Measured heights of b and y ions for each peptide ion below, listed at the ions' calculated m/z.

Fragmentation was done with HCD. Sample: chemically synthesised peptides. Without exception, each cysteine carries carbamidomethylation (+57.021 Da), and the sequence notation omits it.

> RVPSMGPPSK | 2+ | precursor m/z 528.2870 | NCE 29
147.113 -> 36 [y_1]
234.145 -> 4 [y_2]
256.177 -> 42 [b_2]
314.665 -> 16 [b_6(2+)]
331.198 -> 19 [y_3]
363.192 -> 30 [b_7(2+)]
411.718 -> 18 [b_8(2+)]
428.250 -> 31 [y_4]
440.262 -> 6 [b_4]
485.272 -> 21 [y_5]
571.302 -> 26 [b_5]
628.324 -> 100 [b_6]
725.376 -> 14 [b_7]
800.397 -> 41 [y_8]
909.461 -> 35 [b_9]

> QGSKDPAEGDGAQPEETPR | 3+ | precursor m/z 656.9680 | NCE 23
175.119 -> 1 [y_1]
186.087 -> 1 [b_2]
272.172 -> 4 [y_2]
273.119 -> 1 [b_3]
342.669 -> 1 [b_7(2+)]
364.682 -> 38 [y_6(2+)]
373.219 -> 5 [y_3]
401.214 -> 1 [b_4]
407.190 -> 2 [b_8(2+)]
428.712 -> 6 [y_7(2+)]
435.701 -> 1 [b_9(2+)]
464.230 -> 1 [y_8(2+)]
492.741 -> 1 [y_9(2+)]
493.215 -> 3 [b_10(2+)]
502.262 -> 3 [y_4]
516.241 -> 2 [b_5]
521.725 -> 7 [b_11(2+)]
550.254 -> 1 [y_10(2+)]
557.244 -> 19 [b_12(2+)]
578.765 -> 3 [y_11(2+)]
621.273 -> 51 [b_13(2+)]
631.305 -> 3 [y_5]
643.286 -> 1 [y_12(2+)]
669.800 -> 1 [b_14(2+)]
684.331 -> 3 [b_7]
727.331 -> 3 [y_14(2+)]
728.357 -> 100 [y_6]
734.321 -> 1 [b_15(2+)]
798.842 -> 2 [b_16(2+)]
813.374 -> 3 [b_8]
849.366 -> 2 [b_17(2+)]
856.416 -> 15 [y_7]
870.395 -> 1 [b_9]
892.408 -> 1 [y_17(2+)]
920.919 -> 1 [y_18(2+)]
927.453 -> 2 [y_8]
984.474 -> 3 [y_9]
985.422 -> 3 [b_10]
1042.444 -> 2 [b_11]
1099.501 -> 1 [y_10]
1113.481 -> 7 [b_12]
1156.523 -> 2 [y_11]
1241.539 -> 7 [b_13]

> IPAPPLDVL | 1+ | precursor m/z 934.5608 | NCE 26
211.144 -> 2 [b_2]
282.181 -> 1 [b_3]
379.234 -> 6 [b_4]
476.287 -> 2 [b_5]
556.334 -> 3 [y_5]
589.371 -> 6 [b_6]
653.387 -> 100 [y_6]
704.398 -> 15 [b_7]
724.424 -> 9 [y_7]
803.466 -> 17 [b_8]
821.477 -> 12 [y_8]

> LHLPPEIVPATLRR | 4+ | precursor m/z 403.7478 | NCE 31
175.119 -> 19 [y_1]
231.147 -> 1 [b_4(2+)]
238.485 -> 4 [y_6(3+)]
251.150 -> 9 [b_2]
279.674 -> 1 [b_5(2+)]
308.698 -> 3 [y_5(2+)]
309.203 -> 1 [y_8(3+)]
344.195 -> 1 [b_6(2+)]
357.224 -> 100 [y_6(2+)]
364.234 -> 19 [b_3]
406.759 -> 24 [y_7(2+)]
444.304 -> 1 [y_3]
461.287 -> 6 [b_4]
463.301 -> 18 [y_8(2+)]
527.822 -> 6 [y_9(2+)]
545.352 -> 3 [y_4]
558.340 -> 3 [b_5]
576.348 -> 5 [y_10(2+)]
616.389 -> 3 [y_5]
687.382 -> 12 [b_6]
713.442 -> 8 [y_6]
800.466 -> 7 [b_7]

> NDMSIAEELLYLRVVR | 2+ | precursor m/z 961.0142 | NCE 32
175.119 -> 39 [y_1]
230.077 -> 25 [b_2]
274.187 -> 4 [y_2]
361.118 -> 12 [b_3]
373.256 -> 5 [y_3]
448.150 -> 13 [b_4]
516.340 -> 12 [y_8(2+)]
561.234 -> 3 [b_5]
580.861 -> 14 [y_9(2+)]
642.441 -> 4 [y_5]
645.382 -> 3 [y_10(2+)]
680.901 -> 5 [y_11(2+)]
737.443 -> 6 [y_12(2+)]
780.959 -> 7 [y_13(2+)]
805.504 -> 4 [y_6]
846.479 -> 100 [y_14(2+)]
890.356 -> 2 [b_8]
918.588 -> 4 [y_7]
1031.672 -> 5 [y_8]
1160.715 -> 3 [y_9]
1289.758 -> 5 [y_10]
1360.795 -> 8 [y_11]
1473.879 -> 2 [y_12]
1746.909 -> 9 [b_15]

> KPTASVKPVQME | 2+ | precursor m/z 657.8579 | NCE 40
148.060 -> 100 [y_1]
226.155 -> 68 [b_2]
279.101 -> 29 [y_2]
327.203 -> 14 [b_3]
405.248 -> 10 [b_8(2+)]
407.159 -> 18 [y_3]
485.272 -> 18 [b_5]
584.331 -> 70 [b_11(2+)]
584.340 -> 70 [b_6]
603.281 -> 41 [y_5]
712.435 -> 19 [b_7]
731.376 -> 25 [y_6]
830.444 -> 10 [y_7]
1089.561 -> 12 [y_10]